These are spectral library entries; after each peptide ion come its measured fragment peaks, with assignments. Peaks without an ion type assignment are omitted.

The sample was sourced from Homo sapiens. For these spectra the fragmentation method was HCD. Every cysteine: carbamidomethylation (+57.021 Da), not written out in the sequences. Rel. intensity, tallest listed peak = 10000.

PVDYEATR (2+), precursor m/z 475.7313
136.075:262 imm. Y
169.133:5737 a2+
175.118:631 y1+
197.128:1427 b2+
312.155:1339 b3+
347.203:800 y3+
639.309:3057 y5+
754.336:10000 y6+
853.405:4392 y7+
Match probability: 98%

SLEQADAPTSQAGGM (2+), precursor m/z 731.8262
129.066:603 internal-AG
150.058:4702 y1+
173.128:3730 a2+
186.087:698 internal-AGG
199.107:536 internal-PT
200.103:727 internal-QA
201.123:3286 b2+
207.080:3679 y2+
216.097:1173 internal-SQ
240.097:2422 internal-EQ-H2O
243.133:571 internal-LE
258.108:1777 internal-EQ
264.101:2108 y3+
287.135:894 internal-SQA
315.130:1382 internal-QAD
330.166:1674 b3+
335.138:1935 y4+
371.193:529 internal-LEQ
414.198:2310 internal-PTSQ
440.213:715 b4-H2O+
444.173:630 internal-EQAD
458.224:1812 b4+
463.196:909 y5+
485.235:2861 internal-PTSQA
511.254:910 b5-H2O+
512.238:619 b5-NH3+
529.262:1909 b5+
542.258:799 internal-PTSQAG
550.229:1333 y6+
626.278:1047 b6-H2O+
644.288:1703 b6+
687.334:472 a7+
697.316:1451 b7-H2O+
715.324:3167 b7+
748.328:10000 y8+
819.367:2524 y9+
895.418:459 b9-H2O+
913.425:594 b9+
Match probability: 99%

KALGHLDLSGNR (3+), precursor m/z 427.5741
110.072:3176 imm. H
158.093:431 y1-NH3+
167.093:1144 internal-GH-CO
175.119:1197 y1+
183.113:913 b2-NH3+
195.088:2073 internal-GH
201.124:683 internal-LS
223.155:410 internal-HL-CO
229.119:592 internal-LD
245.642:900 b5-NH3++
251.150:457 internal-HL
254.156:903 b5++
272.135:367 y2-NH3+
308.171:1985 internal-LGH
346.184:1946 y3+
353.218:552 b4-NH3+
359.698:2450 b7-NH3++
366.177:457 internal-HLD
368.212:1372 b7++
370.244:390 b4+
379.209:1542 internal-ALGH
416.189:573 y4-NH3+
421.898:1102 precursor-NH3+++
422.232:1669 precursor-NH3+++ M+1
423.199:585 internal-GHLD
433.216:6431 y4+
456.239:2556 y8++
479.309:360 a5+
484.749:2369 y9++
490.279:1827 b5-NH3+
507.304:2700 b5+
529.278:361 y5-NH3+
532.285:351 y10-H2O++
541.292:1185 y10++
546.300:7358 y5+
567.807:415 y11-H2O++
568.305:464 y11-H2O++ M+1
576.810:3066 y11++
577.311:3069 y11++ M+1
643.314:525 y6-H2O+
644.301:494 y6-NH3+
661.326:10000 y6+
735.414:471 b7+
756.402:427 y7-H2O+
774.411:5513 y7+
911.469:357 y8+
968.494:1340 y9+
Match probability: 99%

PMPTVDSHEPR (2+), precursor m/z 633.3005
171.113:726 internal-PT-CO
181.097:763 internal-PT-H2O
199.108:814 internal-PT
201.106:5015 a2+
229.101:2272 b2+
272.172:3621 y2+
401.216:304 y3+
413.204:391 internal-PTVD
420.205:257 y7++
470.727:1048 y8++
510.251:1097 y9-H2O++
519.255:10000 y9++
538.269:273 y4+
584.772:1299 y10++
625.307:2460 y5+
740.331:1959 y6+
839.398:1893 y7+
940.448:1622 y8+
1037.502:7827 y9+
Match probability: 99%